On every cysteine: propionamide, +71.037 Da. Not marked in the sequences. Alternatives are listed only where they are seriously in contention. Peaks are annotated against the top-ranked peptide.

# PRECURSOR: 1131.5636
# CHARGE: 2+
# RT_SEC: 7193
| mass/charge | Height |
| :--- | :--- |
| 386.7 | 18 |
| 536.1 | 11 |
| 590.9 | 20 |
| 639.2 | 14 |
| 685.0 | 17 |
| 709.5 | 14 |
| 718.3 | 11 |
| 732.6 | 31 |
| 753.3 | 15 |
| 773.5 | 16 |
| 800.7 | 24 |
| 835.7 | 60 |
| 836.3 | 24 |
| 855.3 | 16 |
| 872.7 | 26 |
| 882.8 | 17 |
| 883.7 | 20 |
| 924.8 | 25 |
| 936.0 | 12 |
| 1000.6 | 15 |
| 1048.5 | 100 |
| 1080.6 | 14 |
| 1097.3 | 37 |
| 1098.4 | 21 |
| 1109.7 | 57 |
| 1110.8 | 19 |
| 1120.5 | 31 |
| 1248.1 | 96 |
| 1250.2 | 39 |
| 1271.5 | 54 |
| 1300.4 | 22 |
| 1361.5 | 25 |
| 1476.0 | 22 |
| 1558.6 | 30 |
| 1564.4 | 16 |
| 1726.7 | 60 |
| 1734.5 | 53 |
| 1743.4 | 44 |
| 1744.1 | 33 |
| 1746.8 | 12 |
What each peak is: y5+ at 536.1, y7+ +PV at 732.6, y11+ at 1048.5, y14+ +LIS at 1361.5, y17+ +PIY at 1734.5, y18++ +L at 924.8, b12+ at 1271.5, b17+ at 1726.7, b10-H2O+ at 1109.7, b10-H2O+ isotope at 1110.8
Leading candidate: MPADLPIYLISGGSDPVSNMGK - 90%
Theoretical neutral mass: 2261.1072 Da
Precursor error: +2.4 ppm
Bond coverage: 7 of 21
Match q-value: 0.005
Protein match: Alpha/beta hydrolase (CPZ25_019210, A0A4P9CCE6)
Protein positions: 238-259
Protein's organism: Eubacterium maltosivorans

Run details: The specimen is from Eubacterium maltosivorans. Eubacterium maltosivorans, a human intestinal acetogen, was grown on lactate plus acetate, on H2/CO2, or on glucose to find proteins involved in lactate use and in the Wood-Ljungdahl pathway. Cell proteomes from each growth condition (three biological replicates each) were compared. Sample details: material: cells; time: late exponential phase. Proteins were cut into peptides with trypsin. Mass spectrometer: LTQ Orbitrap. Fragmentation method: CID. Fragment m/z values are accurate only to about 0.5.